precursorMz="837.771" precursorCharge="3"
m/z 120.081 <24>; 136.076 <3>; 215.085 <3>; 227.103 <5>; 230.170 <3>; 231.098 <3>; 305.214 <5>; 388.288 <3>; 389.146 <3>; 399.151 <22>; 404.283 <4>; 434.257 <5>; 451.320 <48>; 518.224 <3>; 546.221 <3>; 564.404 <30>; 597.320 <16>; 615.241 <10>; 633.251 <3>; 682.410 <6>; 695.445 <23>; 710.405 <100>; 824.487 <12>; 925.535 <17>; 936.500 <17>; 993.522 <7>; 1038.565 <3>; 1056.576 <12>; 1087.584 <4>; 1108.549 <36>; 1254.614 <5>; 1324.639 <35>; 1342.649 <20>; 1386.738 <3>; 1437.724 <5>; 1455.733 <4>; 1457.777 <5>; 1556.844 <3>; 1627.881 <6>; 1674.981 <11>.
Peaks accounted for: y1+ +K[TMTpro] (451.320); y2+ +L (564.404); y3+ +M (695.445); y4+ +E (824.487); y5+ +T (925.535); y6+ +M (1056.576); b1+ +[TMTpro]-E (434.257); b2+ +Y (597.320); b3+ +L (710.405); b5+ +PE (936.500); b6+ +G (993.522); b7+ +D (1108.549); b9+ +FS (1342.649); b10+ +I (1455.733); y6-H2O+ (1038.565); y9-NH3+ (1386.738); b9-H2O+ (1324.639); b10-H2O+ (1437.724); a3+ (682.410); internal PE (227.103); internal TE (231.098); internal PEGD (399.151); internal PEGDF (546.221); internal PEGDFS (633.251); Imm-F (120.081); Imm-Y (136.076); tag ion (305.214)
Call: [TMTpro]-EYLPEGDFSIMTEMLK[TMTpro] (very strong)
PTMs: a TMTpro tag on the N-terminus and a TMTpro tag on K16 | Molecular formula: C101[13C]14H181N19[15N]4O34S2 | Bonds covered: 13 of 15 | From protein: Wings apart-like protein homolog (Wapl, D4ADT3) | Protein's organism: Rattus norvegicus | Order not shown by the fragments: P4-E5, F8-S9

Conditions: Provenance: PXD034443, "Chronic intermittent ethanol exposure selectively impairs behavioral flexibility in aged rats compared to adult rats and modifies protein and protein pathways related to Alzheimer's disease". Sampled organism(s): Rattus norvegicus. Protease used: trypsin. The mass spectrometer used for acquisition was Q Exactive HF.